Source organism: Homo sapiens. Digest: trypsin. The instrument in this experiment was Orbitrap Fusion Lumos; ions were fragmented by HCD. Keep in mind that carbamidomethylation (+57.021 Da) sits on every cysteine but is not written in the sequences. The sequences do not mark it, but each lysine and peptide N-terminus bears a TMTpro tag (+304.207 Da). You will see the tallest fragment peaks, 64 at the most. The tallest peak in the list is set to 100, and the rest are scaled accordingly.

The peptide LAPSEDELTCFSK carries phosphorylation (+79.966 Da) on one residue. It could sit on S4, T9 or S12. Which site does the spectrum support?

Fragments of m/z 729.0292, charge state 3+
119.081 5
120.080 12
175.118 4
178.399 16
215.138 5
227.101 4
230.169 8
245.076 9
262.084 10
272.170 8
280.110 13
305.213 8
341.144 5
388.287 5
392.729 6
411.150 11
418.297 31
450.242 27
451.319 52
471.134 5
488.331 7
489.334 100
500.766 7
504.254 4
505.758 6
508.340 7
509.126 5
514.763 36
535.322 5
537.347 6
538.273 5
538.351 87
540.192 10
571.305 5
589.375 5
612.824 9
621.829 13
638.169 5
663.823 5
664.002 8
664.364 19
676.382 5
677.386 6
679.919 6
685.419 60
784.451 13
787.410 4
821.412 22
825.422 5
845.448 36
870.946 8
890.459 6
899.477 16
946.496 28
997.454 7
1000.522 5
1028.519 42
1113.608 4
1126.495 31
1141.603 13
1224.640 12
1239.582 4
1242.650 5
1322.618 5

S4 bears the modification, and the peptide is LAPS[Phospho]EDELTCFSK. What is seen for y5 at 946.496, b6 at 997.454 and b7 at 1126.495 fits S4 and does not fit T9. With the modification on S4 there is a fit to y2 at 538.351, y3 at 685.419 and y4 at 845.448; with it on S12 there is not.

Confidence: near certain, 99%
Peaks accounted for: {"489.334": "b2", "538.351": "y2", "685.419": "y3", "451.319": "y1", "1028.519": "b7-H3PO4", "845.448": "y4", "418.297": "b1", "1126.495": "b7", "946.496": "y5", "899.477": "b6-H3PO4", "1141.603": "b8-H3PO4", "784.451": "b5-H3PO4", "120.080": "imm. F", "262.084": "internal-TC", "245.076": "internal-ED", "305.213": "intact tag", "997.454": "b6", "1242.650": "b9-H3PO4", "638.169": "internal-PS[Phospho]EDE", "509.126": "internal-PS[Phospho]ED", "1322.618": "b9-H2O", "215.138": "internal-LT", "1239.582": "b8"}